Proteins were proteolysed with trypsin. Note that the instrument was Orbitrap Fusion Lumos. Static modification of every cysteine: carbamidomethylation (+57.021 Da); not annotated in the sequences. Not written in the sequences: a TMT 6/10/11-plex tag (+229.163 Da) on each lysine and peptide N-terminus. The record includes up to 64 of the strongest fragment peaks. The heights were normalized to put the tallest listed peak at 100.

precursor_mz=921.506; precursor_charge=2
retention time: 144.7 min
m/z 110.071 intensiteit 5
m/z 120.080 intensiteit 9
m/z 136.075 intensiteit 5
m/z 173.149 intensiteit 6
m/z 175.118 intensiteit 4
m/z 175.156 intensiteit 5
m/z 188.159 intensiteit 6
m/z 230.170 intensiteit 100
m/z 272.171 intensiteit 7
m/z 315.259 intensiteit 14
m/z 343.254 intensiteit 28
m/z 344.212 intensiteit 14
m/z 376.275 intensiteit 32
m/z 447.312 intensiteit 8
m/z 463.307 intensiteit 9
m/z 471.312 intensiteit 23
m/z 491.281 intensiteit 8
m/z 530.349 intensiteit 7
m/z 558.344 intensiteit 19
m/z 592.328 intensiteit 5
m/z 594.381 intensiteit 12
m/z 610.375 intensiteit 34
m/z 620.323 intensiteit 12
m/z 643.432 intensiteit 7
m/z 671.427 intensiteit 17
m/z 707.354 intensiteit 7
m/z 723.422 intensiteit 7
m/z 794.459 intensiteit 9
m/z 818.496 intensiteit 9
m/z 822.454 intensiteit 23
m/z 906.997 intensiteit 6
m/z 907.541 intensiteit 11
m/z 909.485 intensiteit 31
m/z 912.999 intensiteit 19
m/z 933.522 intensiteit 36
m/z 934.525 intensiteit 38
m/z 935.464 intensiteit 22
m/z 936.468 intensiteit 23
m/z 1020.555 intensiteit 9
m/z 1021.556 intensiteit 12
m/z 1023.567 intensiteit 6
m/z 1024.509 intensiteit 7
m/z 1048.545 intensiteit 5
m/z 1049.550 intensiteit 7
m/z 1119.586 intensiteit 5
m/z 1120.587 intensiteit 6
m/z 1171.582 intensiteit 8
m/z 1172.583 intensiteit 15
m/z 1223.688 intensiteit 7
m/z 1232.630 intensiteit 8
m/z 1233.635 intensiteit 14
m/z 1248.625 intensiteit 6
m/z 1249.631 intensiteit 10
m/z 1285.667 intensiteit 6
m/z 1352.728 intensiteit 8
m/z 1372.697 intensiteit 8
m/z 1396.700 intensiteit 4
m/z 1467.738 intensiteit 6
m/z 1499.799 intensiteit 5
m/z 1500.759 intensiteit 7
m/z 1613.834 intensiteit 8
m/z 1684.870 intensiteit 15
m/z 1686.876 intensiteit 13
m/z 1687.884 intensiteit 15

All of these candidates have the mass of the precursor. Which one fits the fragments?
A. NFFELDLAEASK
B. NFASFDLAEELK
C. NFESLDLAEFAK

Option C.

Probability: 99%
Peaks accounted for: 230.170 whole tag; 376.275 y1; 936.468 b6 13C; 935.464 b6; 344.212 b1; 594.381 y3; 620.323 b3; 907.541 y6; 120.080 immonium F; 794.459 y5; 1020.555 a7; 447.312 y2; 491.281 b2; 723.422 y4; 707.354 b4; 1120.587 b8 13C; 1248.625 b9; 1048.545 b7; 1119.586 b8; 592.328 a3